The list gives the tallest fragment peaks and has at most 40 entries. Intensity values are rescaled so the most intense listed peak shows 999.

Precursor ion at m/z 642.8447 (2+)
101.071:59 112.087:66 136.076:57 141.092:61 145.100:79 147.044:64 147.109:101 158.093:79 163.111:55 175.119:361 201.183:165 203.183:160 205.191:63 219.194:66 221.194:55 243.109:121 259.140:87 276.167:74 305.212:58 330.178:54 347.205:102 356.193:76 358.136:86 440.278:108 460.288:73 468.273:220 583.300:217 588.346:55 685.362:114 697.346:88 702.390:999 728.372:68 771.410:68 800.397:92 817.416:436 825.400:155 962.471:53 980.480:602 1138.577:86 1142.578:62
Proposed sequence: (+304.21)-YN(+0.98)NQLATR
Match confidence: 0.99
Other possibilities: -
Calculated mass: 1283.6777 Da
Matched intensity: 68%
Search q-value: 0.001
Measured neutral mass: 1283.675 Da
Order not shown by the fragments: none
Peaks accounted for:
imm Q: 101.071
imm R-NH3: 112.087
imm Y: 136.076
y1-NH3: 158.093
y1: 175.119
NQ internal: 243.109
y2-NH3: 259.140
y2: 276.167
whole tag: 305.212
y3-NH3: 330.178
y3: 347.205
NQL internal: 356.193
N(+0.98)NQ internal: 358.136
a1: 440.278
y4: 460.288
b1: 468.273
b2: 583.300
y5: 588.346
y6-NH3: 685.362
b3: 697.346
y6: 702.390
y7-NH3: 800.397
y7: 817.416
b4: 825.400

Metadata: Organism(s): Capra hircus. The sample: strain: Anhui white goat; material: ovary; itraq mix: prepubertal and pubertal ovaries. Protease: trypsin. What were the spectra measured on? Q Exactive HF.